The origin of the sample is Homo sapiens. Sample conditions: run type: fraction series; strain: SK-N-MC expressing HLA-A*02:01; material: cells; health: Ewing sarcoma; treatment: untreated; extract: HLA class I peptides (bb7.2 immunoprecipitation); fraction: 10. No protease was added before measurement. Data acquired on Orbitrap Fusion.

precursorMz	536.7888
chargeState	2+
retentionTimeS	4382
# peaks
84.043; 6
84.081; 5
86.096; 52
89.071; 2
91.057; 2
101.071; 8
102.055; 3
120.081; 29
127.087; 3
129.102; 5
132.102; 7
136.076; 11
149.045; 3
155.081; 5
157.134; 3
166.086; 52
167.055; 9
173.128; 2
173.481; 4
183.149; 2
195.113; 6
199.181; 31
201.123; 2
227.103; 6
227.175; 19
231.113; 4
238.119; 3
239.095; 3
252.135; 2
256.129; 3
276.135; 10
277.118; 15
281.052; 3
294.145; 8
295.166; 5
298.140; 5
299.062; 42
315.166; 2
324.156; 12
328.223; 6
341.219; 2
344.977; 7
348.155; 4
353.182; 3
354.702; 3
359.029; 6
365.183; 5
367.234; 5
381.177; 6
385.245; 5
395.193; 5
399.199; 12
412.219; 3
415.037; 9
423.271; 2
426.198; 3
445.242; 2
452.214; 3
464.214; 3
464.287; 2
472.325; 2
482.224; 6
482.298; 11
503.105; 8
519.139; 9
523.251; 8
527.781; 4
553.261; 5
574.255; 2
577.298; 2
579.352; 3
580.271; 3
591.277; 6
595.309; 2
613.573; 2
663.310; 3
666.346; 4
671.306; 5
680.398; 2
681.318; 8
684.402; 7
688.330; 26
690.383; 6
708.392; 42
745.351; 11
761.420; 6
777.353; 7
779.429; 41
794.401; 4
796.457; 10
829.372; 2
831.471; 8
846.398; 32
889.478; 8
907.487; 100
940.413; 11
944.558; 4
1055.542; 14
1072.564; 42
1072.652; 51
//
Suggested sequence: IITGPPEAQF
Posterior probability: 0.99
Calculated mass: 1071.5601 Da | Neutral mass: 1071.563 Da
Peak assignments: 166.086 y(1), 294.145 y(2), 365.183 y(3), 591.277 y(5), 688.330 y(6), 745.351 y(7), 846.398 y(8), 227.175 b(2), 328.223 b(3), 385.245 b(4), 482.298 b(5), 579.352 b(6), 708.392 b(7), 779.429 b(8), 907.487 b(9), 276.135 y(2)-18, 277.118 y(2)-17, 348.155 y(3)-17, 574.255 y(5)-17, 671.306 y(6)-17, 829.372 y(8)-17, 367.234 b(4)-18, 464.287 b(5)-18, 690.383 b(7)-18, 761.420 b(8)-18, 889.478 b(9)-18, 199.181 a(2), 680.398 a(7), 527.781 precursor-18^2+, 1072.564 precursor, 127.087 int(GP-28), 155.081 int(GP), 195.113 int(PP), 227.103 int(PE), 238.119 int(TGP-18), 252.135 int(GPP), 256.129 int(TGP), 298.140 int(PEA), 324.156 int(PPE), 353.182 int(TGPP), 381.177 int(GPPE), 395.193 int(PPEA), 426.198 int(PEAQ), 523.251 int(PPEAQ), 86.096 imm(L/I), 101.071 imm(Q), 102.055 imm(E), 120.081 imm(F)
Likely also present: KLFPDAIRL (2+), giving 132.102 y(1), 472.325 y(4), 684.402 y(6), 831.471 y(7), 944.558 y(8)